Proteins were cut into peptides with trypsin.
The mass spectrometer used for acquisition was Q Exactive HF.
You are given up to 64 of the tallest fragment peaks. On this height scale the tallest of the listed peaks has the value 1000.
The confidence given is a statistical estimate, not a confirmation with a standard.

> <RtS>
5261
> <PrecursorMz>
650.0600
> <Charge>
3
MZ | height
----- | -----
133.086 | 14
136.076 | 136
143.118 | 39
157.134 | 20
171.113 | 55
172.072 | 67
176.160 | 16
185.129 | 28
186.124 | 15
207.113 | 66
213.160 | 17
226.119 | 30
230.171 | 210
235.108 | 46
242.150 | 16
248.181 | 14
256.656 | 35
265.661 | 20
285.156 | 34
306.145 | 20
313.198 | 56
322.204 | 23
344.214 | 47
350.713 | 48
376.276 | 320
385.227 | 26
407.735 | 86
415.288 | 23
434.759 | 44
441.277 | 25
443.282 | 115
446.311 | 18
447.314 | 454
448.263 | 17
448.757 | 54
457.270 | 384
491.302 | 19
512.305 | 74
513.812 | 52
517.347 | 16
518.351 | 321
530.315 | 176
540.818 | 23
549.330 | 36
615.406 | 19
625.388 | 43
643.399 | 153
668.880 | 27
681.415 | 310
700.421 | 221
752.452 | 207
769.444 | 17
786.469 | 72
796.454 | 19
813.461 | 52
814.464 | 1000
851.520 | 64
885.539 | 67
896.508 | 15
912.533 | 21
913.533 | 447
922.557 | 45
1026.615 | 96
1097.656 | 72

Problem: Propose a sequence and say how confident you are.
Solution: [TMT6plex]-NVSLGNVLAVAYAAK[TMT6plex]
Probability: 0.99
Lower-ranked matches: none in contention

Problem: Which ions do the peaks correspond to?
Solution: 376.276 (y1 +K[TMT6plex]), 447.314 (y2 +A), 518.351 (y3 +A), 681.415 (y4 +Y), 752.452 (y5 +A), 851.520 (y6 +V), 922.557 (y7 +A), 344.214 (b1 +[TMT6plex]-N), 443.282 (b2 +V), 530.315 (b3 +S), 643.399 (b4 +L), 700.421 (b5 +G), 814.464 (b6 +N), 913.533 (b7 +V), 1026.615 (b8 +L), 1097.656 (b9 +A), 512.305 (b3-H2O), 625.388 (b4-H2O), 796.454 (b6-H2O), 896.508 (b7-NH3), 415.288 (a2), 615.406 (a4), 786.469 (a6), 885.539 (a7), 143.118 (int(LG-CO)), 157.134 (int(LA-CO)), 171.113 (int(LG)), 172.072 (int(GN)), 185.129 (int(LA)), 207.113 (int(AY-CO)), 213.160 (int(VL)), 235.108 (int(AY)), 242.150 (int(AVA)), 285.156 (int(LGN)), 306.145 (int(AYA)), 136.076 (Imm-Y), 230.171 (cleaved tag)

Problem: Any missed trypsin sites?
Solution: Zero missed sites.

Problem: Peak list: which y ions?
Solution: y1, y2, y3, y4, y5, y6 and y7.

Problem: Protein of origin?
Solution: Dipeptidyl peptidase 3 (Dpp3, Q99KK7), residues 406 to 420; the same sequence is also encoded elsewhere (other genes: 1).

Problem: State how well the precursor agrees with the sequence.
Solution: Calculation gives m/z 650.0592, hence an error of +1.2 ppm.